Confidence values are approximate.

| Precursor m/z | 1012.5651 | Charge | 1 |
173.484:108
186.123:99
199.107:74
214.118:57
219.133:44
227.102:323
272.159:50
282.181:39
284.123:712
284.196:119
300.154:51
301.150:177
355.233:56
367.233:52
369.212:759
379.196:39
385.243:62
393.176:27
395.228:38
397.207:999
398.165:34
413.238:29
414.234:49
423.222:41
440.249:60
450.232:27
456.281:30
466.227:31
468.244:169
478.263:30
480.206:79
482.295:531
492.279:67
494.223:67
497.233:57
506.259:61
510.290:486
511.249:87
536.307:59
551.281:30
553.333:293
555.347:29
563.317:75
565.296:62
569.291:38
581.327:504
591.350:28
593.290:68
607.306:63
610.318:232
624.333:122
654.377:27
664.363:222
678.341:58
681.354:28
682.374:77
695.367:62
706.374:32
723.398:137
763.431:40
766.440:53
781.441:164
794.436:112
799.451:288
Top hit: NVPEGLLATV 0.99
Formula: C45H77N11O15
Calculated monoisotopic mass: 1011.5601 Da
Share of listed intensity explained: 18%
Bond coverage: 5 of 9
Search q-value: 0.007
Precursor neutral mass: 1011.558 Da
Fragment ions: 186.12 a2+ | 214.12 b2+ | 219.13 y2+ | 272.16 y3-H2O+ | 385.24 y4-H2O+ | 480.21 b5-NH3+ | 497.23 b5+ | 555.35 y6-H2O+ | 593.29 b6-NH3+ | 610.32 b6+ | 706.37 b7-NH3+ | 723.40 b7+ | 766.44 a8+ | 781.44 y8-H2O+ | 794.44 b8+ | 799.45 y8+

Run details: This one is from Homo sapiens. Sample details: run type: fraction series; strain: SK-N-MC expressing HLA-A*02:01; material: cells; health: Ewing sarcoma; treatment: untreated; extract: HLA class I peptides (bb7.2 immunoprecipitation); fraction: 5. Digestion enzyme: none used. The measurements were made on Orbitrap Fusion.